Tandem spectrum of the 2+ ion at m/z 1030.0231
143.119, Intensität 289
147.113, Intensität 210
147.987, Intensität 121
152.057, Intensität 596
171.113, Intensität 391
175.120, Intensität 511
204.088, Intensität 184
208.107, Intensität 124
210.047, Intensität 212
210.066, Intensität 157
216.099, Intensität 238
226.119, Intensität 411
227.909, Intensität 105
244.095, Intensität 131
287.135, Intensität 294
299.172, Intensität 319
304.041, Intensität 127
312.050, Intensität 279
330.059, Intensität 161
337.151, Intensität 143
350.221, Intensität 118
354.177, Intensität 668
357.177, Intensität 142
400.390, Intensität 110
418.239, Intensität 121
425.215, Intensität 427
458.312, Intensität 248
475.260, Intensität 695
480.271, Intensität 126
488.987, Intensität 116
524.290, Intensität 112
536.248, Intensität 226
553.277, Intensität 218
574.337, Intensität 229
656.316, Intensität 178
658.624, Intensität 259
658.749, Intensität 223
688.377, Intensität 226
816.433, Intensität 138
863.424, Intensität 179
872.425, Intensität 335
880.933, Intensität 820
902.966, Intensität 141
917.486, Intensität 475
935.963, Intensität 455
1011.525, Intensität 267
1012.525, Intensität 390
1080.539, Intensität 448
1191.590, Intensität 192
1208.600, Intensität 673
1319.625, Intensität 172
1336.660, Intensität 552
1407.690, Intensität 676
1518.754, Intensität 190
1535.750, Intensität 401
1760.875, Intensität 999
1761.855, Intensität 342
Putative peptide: AVQPQQAQQYTQNVGGSVR (secure)
Modifications: none; Calculated monoisotopic mass: 2058.0243 Da; Precursor mass error: +3.6 ppm; Bonds covered: 14 of 18; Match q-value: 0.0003; Organism: Caenorhabditis elegans; Measured neutral mass: 2058.032 Da; Order not shown by the fragments: A1-V2, P4-Q5, G16-V18
Peak identities: 1760.875: y16; 880.933: y16++; 475.260: y5; 1407.690: y13; 1208.600: y11; 354.177: internal QPQ; 1336.660: y12; 175.120: y1; 917.486: y9; 935.963: y17-H2O++; 1080.539: y10; 425.215: internal PQQA; 226.119: internal QP; 1535.750: y14; 171.113: b2; 872.425: y16-NH3++; 299.172: b3; 143.119: a2; 574.337: y6; 688.377: y7; 553.277: internal PQQAQ; 1191.590: y11-NH3; 1518.754: y14-NH3; 1319.625: y12-NH3; 816.433: y8; 418.239: y4; 524.290: b5

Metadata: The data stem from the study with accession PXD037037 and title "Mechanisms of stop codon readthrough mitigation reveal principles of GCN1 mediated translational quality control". Species in the dataset: Caenorhabditis elegans and Homo sapiens. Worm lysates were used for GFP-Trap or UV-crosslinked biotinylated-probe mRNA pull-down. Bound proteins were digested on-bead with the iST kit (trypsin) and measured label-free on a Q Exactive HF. Digestion protease: trypsin. The instrument was Q Exactive HF, and the fragmentation method was HCD.